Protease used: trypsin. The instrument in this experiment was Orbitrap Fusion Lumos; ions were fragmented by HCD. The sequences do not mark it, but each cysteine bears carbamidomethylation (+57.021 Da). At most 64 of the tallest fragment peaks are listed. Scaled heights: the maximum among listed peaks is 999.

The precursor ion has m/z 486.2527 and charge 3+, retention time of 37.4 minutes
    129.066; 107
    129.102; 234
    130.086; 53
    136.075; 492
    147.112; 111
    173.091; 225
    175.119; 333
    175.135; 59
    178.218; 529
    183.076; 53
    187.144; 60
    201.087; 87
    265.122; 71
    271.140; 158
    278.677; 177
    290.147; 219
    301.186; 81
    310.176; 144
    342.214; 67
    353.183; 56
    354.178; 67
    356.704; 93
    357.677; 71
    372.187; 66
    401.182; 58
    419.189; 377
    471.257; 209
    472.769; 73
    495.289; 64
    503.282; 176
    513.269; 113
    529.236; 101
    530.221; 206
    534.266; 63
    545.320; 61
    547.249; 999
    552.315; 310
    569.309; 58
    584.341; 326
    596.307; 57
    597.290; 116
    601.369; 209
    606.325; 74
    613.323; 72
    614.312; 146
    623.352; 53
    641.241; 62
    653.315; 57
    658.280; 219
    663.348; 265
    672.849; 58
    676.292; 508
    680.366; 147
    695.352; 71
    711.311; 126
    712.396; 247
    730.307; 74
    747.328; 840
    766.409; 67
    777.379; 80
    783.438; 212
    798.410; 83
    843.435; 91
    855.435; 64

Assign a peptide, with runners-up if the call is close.
- KLDEQYQK[+114.0429]YK (prob. 99%)

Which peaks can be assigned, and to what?
147.112  y1
310.176  y2
552.315  y3
680.366  y4
843.435  y5
614.312  b5
777.379  b6
129.102  y1-H2O
130.086  y1-NH3
663.348  y4-NH3
596.307  b5-H2O
597.290  b5-NH3
136.075  imm(Y)

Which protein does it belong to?
Prefoldin subunit 3 (VBP1, P61758), residues 52 to 61.